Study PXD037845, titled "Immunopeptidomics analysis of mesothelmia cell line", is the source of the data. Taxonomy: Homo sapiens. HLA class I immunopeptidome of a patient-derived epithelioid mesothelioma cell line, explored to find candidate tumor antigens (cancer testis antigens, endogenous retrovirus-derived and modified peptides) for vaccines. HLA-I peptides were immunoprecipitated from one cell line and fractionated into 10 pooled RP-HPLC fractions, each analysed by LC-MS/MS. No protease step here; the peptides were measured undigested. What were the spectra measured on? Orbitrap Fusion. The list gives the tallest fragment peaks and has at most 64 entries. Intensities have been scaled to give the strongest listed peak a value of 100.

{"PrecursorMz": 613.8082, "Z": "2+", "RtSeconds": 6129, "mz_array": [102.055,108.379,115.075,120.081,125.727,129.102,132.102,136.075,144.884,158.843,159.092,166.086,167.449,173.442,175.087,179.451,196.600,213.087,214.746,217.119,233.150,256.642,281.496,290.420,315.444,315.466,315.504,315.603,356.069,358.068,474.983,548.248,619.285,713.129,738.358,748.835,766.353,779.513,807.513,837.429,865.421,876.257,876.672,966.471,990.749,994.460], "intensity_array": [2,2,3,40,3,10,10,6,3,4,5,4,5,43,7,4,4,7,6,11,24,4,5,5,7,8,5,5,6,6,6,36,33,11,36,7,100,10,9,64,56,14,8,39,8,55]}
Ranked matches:
  REFDAFVETL	99%
Modifications: none; Calculated monoisotopic mass: 1225.5979 Da; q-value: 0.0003; Protein match: Autophagy-related protein 13 (ATG13, O75143)
Fragment ions: 766.353 is b6, 837.429 is a7, 865.421 is b7, 994.460 is b8, 120.081 is immonium F, 966.471 is a8, 548.248 is b4, 738.358 is a6, 619.285 is b5, 233.150 is y2, 132.102 is y1, 102.055 is immonium E